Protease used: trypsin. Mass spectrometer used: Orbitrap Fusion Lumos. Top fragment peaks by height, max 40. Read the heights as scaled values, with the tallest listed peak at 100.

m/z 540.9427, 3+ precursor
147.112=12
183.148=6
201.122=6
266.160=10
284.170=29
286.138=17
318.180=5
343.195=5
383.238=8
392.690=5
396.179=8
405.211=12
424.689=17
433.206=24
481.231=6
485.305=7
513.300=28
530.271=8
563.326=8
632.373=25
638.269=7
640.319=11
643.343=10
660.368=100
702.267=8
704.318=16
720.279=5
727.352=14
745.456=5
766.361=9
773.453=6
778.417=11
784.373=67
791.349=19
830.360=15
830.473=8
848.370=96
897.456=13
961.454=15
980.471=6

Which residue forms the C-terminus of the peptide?
Lysine [K].

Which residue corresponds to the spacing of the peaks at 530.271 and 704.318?
Taking the difference yields 174.047, in agreement with cysteine (C) with propionamide, residue mass 174.046.

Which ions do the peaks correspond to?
{"y1": 147.112, "y2": 284.170, "y3": 383.238, "y4": 530.271, "y5": 704.318, "y6": 791.349, "y6^2": 396.179, "y7": 848.370, "y7^2": 424.689, "y8": 961.454, "y8^2": 481.231, "b3": 343.195, "b5": 513.300, "b6": 660.368, "b7": 773.453, "b8": 830.473, "y2-H2O": 266.160, "y5-CH4SO": 640.319, "y6-CH4SO": 727.352, "y7-CH4SO": 784.373, "y7-H2O": 830.360, "y7-CH4SO^2": 392.690, "y8-CH4SO": 897.456, "b6-NH3": 643.343, "a5": 485.305, "a6": 632.373, "a7": 745.456, "int DLG": 286.138, "int LGF": 318.180, "int FIGS": 405.211, "int DLGF": 433.206}

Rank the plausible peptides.
KVDLGFIGSC[+71.0371]M[+15.9949]VHK [0.90]

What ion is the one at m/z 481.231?
m/z 481.231 = y8^2; the last 8 residues (IGSCMVHK), charge 2+.

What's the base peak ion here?
For m/z 660.368, the assignment is b6: the first 6 residues (KVDLGF), charge 1+.